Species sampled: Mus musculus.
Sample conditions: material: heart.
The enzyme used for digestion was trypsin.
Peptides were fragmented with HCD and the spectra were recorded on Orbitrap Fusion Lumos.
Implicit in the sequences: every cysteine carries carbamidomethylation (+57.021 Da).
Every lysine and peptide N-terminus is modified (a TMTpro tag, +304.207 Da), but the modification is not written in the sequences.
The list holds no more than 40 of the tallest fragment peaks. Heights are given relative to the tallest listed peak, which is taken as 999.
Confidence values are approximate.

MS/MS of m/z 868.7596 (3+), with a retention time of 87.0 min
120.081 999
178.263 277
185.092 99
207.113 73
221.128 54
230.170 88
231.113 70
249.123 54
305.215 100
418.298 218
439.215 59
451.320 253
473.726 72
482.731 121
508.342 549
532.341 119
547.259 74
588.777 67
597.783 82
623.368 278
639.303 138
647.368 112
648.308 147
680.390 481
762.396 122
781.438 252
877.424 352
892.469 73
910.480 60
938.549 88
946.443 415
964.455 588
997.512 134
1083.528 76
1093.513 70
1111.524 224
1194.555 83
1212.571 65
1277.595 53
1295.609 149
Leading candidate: INDDDSFTTFFSETGN(deam)GK, very strong, 99%
Elemental formula: C102[13C]14H172N22[15N]4O41 | Calculated monoisotopic mass: 2603.2524 Da | Error: +1.7 ppm | Cleavages seen: 15 of 17 | Source protein: Tubulin alpha-8 chain (Tuba8, Q9JJZ2) | Taxon: Mus musculus | Neutral mass: 2603.257 Da | Order taken from the database: T9-F11
Assigned peaks:
| m/z | ion |
|---|---|
| 120.081 | imm. F |
| 964.455 | b6 |
| 508.342 | y2 |
| 680.390 | y4 |
| 946.443 | b6-H2O |
| 877.424 | b5 |
| 623.368 | y3 |
| 451.320 | y1 |
| 781.438 | y5 |
| 1111.524 | b7 |
| 418.298 | b1 |
| 1295.609 | b9-H2O |
| 997.512 | y7 |
| 762.396 | b4 |
| 532.341 | b2 |
| 647.368 | b3 |
| 305.215 | tag ion |
| 1194.555 | b8-H2O |
| 1083.528 | a7 |
| 892.469 | y6-H2O |
| 1093.513 | b7-H2O |
| 231.113 | FT-H2O internal |
| 1212.571 | b8 |
| 910.480 | y6 |
| 249.123 | FT internal |
| 221.128 | FT-CO internal |